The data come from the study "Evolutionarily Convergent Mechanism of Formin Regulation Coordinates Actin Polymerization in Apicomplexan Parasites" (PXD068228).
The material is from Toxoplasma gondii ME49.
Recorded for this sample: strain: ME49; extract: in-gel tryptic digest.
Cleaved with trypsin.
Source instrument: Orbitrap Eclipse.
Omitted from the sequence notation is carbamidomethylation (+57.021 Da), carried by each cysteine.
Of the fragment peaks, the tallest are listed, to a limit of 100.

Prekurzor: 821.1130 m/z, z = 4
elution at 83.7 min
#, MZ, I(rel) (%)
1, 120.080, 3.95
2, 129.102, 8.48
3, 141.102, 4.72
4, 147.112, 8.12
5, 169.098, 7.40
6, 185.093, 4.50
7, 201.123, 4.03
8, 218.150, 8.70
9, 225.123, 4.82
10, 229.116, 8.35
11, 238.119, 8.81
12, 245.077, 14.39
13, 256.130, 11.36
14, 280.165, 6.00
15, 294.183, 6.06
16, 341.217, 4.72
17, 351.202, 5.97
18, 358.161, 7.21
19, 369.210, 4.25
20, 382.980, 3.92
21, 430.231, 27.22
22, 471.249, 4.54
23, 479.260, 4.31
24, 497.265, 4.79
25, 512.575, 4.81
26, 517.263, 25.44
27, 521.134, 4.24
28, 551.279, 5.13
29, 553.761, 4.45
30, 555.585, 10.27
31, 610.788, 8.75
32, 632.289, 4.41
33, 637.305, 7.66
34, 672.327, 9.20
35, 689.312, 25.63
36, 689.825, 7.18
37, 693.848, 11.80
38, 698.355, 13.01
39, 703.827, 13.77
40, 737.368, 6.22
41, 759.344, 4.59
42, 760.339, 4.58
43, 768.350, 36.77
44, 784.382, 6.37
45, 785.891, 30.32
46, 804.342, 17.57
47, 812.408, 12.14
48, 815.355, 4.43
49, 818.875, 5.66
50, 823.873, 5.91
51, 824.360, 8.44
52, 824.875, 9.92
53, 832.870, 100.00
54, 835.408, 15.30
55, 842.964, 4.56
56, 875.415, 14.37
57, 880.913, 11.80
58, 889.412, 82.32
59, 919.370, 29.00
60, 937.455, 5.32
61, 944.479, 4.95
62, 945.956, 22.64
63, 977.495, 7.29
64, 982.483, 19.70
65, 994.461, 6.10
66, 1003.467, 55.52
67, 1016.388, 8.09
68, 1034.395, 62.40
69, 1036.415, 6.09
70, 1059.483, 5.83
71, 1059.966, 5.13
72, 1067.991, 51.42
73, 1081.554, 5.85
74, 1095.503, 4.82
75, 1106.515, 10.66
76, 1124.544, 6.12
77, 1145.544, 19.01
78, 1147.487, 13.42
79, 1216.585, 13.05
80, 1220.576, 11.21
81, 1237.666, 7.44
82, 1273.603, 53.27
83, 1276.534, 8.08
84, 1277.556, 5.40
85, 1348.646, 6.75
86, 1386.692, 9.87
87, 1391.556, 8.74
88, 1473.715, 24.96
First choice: RKEEEPAHENWEELLDELDDDGDSPDAK - 99%
Modified residues: none; Molecular formula: C137H205N37O57; Theoretical neutral mass: 3280.4280 Da; Error: -1.6 ppm; Cleavages seen: 20 of 27; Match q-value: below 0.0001; Protein: Eukaryotic translation initiation factor 5B (TGME49_214270, S8GDQ5); Protein's organism: Toxoplasma gondii; Neutral mass: 3280.423 Da
Peak labels:
832.870 b13^2+
889.412 b14^2+
1034.395 y10
1003.467 b16^2+
1067.991 b17^2+
768.350 b12^2+
919.370 y9
430.231 y4
689.312 y7
517.263 y5
945.956 b15^2+
804.342 y8
245.077 internal DE
703.827 b11^2+
1147.487 y11
880.913 b14-NH3^2+
1220.576 b10
1106.515 b9
555.585 b13^3+
672.327 b5
610.788 b10^2+
1391.556 y13
218.150 y2
129.102 y1-H2O
824.360 b13-NH3^2+
147.112 y1
1016.388 y10-H2O
1276.534 y12
977.495 b8
358.161 internal LDE
1124.544 b18^2+
994.461 b16-H2O^2+
823.873 b13-H2O^2+
1059.483 b17-NH3^2+
937.455 b15-NH3^2+
512.575 b12^3+
759.344 b12-H2O^2+
471.249 internal ELLD
185.093 internal SP
553.761 b9^2+
632.289 y6
201.123 y2-NH3
Probably co-isolated: APSLGAYFHFEQFK, 2+, precursor 821.41. Ions: b2 169.098, b3 256.130, y2 294.183, y5 698.355, y6 835.408, y7 982.483, y8 1145.544, y9 1216.585, y10 1273.603, y11 1386.692, y12 1473.715